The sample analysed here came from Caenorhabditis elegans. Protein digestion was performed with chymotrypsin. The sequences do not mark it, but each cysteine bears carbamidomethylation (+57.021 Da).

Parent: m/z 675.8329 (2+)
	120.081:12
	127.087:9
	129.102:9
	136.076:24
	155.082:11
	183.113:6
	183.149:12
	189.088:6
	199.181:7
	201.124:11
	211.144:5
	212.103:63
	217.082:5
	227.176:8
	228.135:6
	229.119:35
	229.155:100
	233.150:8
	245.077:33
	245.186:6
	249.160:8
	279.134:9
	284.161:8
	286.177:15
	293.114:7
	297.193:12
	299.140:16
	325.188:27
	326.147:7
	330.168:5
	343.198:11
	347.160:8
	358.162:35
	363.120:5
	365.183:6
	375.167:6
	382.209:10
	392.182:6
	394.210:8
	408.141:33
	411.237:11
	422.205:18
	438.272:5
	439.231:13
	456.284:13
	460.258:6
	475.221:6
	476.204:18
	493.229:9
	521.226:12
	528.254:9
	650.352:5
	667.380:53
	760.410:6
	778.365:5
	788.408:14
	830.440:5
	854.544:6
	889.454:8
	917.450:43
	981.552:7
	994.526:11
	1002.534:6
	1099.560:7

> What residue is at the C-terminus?
It is leucine or isoleucine (L/I).

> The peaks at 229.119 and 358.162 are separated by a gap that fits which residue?
The step is 129.043; glutamate (E) has residue mass 129.043 and matches it.

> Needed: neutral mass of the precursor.
Taking the proton mass 1.00728 off the m/z and then multiplying by 2 gives 1349.651 Da.

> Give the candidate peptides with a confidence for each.
IDEYYPNIGGPL (prob. 0.99)

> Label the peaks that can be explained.
136.076: imm. Y, 201.124: a2, 211.144: y2-H2O, 212.103: int(GGP), 228.135: int(IGG), 229.119: b2, 229.155: y2, 286.177: y3, 325.188: y4-H2O, 330.168: a3, 343.198: y4, 358.162: b3, 375.167: int(YPN), 382.209: int(PNIG), 408.141: int(DEY), 439.231: int(PNIGG), 456.284: y5, 493.229: a4, 521.226: b4, 650.352: y7-NH3, 667.380: y7, 830.440: y8

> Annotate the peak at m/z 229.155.
At m/z 229.155 the ion is y2, which denotes the last 2 residues (PL), charge 1+.

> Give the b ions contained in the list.
b2, b3 and b4.

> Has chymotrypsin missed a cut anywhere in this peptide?
Yes: after Y4 (1 in all).